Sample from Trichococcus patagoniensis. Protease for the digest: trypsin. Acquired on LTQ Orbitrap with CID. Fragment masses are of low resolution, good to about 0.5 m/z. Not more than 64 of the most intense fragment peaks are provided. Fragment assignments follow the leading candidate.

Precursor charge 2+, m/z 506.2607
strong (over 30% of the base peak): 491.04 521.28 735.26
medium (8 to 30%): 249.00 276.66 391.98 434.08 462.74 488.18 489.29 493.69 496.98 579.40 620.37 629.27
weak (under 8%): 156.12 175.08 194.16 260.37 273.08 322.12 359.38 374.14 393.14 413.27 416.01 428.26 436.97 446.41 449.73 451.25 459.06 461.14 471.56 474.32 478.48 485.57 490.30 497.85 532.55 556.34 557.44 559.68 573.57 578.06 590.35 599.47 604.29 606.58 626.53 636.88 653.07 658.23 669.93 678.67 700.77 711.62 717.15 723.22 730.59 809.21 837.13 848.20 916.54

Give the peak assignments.
m/z 175.08: y1
m/z 434.08: y4
m/z 521.28: y5
m/z 620.37: y6
m/z 735.26: y7
m/z 391.98: b3
m/z 491.04: b4
m/z 578.06: b5
m/z 837.13: b8
m/z 717.15: y7-H2O
m/z 374.14: b3-H2O
m/z 249.00: a2
m/z 496.98: precursor-H2O++
m/z 393.14: b3 M+1

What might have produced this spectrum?
1. YLDVSSTAR: confident, 99%

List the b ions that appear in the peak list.
b3, b4, b5 and b8.

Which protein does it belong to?
cysteine desulfurase (C8U37_1128, A0A2T5IIS8), residues 372 to 380.

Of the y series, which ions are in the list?
y1, y4, y5, y6 and y7.

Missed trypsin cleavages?
Missed sites: 0.